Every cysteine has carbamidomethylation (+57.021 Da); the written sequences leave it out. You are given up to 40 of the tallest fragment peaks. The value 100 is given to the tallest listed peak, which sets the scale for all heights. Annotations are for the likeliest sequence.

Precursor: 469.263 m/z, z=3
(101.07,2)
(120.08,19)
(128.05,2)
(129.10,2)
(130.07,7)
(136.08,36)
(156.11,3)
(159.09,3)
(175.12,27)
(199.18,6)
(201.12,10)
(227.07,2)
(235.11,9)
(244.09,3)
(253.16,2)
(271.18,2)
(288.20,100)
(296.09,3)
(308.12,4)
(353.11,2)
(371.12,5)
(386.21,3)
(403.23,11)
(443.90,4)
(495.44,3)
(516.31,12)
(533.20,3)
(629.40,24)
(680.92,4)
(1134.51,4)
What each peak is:
  175.12 y1 +R
  288.20 y2 +I
  403.23 y3 +D
  516.31 y4 +L
  629.40 y5 +L
  244.09 b2 +QD
  271.18 y2-17
  386.21 y3-17
  227.07 b2-17
  371.12 b4-17
  533.20 b5-18
  101.07 a1
  308.12 int(SGY)
  136.08 imm. Y
Candidate: QDSGYLILLDIR
Confidence: confident
Other possibilities: none
Modifications: none
Formula: C63H104N16O20
Protein match: Chemotaxis protein CheW (HMPREF9195_01884, A0AA87NQJ6)
Protein positions: 132-143
Measured neutral mass: 1404.767 Da
Residues the ladder does not order: Q1-D2, S3-I7

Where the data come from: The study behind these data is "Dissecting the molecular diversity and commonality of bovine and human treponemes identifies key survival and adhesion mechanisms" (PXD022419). Sample details: material: cell pellet. Proteins were proteolysed with trypsin. Which instrument? Q Exactive.